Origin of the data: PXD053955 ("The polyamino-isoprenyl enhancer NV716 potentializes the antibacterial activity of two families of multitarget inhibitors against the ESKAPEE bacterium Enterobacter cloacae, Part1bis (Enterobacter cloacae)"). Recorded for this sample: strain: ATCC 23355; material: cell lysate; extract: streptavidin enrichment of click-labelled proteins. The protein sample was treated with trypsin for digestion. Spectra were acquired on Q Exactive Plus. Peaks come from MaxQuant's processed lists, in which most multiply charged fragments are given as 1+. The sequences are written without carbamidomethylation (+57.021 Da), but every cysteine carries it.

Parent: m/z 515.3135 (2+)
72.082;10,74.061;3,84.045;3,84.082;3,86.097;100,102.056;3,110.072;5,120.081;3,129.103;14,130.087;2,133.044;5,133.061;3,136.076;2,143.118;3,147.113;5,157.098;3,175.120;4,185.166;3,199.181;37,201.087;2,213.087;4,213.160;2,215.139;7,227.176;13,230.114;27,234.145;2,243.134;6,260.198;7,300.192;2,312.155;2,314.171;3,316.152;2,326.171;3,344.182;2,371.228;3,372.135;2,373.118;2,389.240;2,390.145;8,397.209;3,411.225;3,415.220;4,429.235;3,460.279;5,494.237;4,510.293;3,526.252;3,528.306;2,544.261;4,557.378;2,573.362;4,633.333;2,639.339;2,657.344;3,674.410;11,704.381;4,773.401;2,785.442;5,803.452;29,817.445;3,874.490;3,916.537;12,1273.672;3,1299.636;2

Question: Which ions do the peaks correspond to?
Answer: y1 +K = 147.113 | y2 +I = 260.198 | y3 +E = 389.240 | y4 +A = 460.279 | y5 +L = 573.362 | y6 +T = 674.410 | y7 +E = 803.452 | y8 +L = 916.537 | b2 +IL = 227.176 | y1-H2O = 129.103 | y1-NH3 = 130.087 | y3-H2O = 371.228 | y7-H2O = 785.442 | a2 = 199.181 | int AE = 201.087 | int TL = 215.139 | int LE = 243.134 | int LAE = 314.171 | int LET-H2O = 326.171 | int LET = 344.182 | int ETLA = 415.220 | Imm-T = 74.061 | Imm-E-H2O = 84.045 | Imm-K-NH3 = 84.082 | Imm-L/I = 86.097 | Imm-E = 102.056

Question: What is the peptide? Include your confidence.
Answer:
  ILETLAEIK, probability 99%

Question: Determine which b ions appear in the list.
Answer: b2.

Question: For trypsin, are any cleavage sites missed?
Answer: No missed cleavages.

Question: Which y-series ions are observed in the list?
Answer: y1, y2, y3, y4, y5, y6, y7 and y8.

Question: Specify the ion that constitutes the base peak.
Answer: Peak at m/z 86.097, assigned Imm-L/I: the immonium ion of leucine or isoleucine.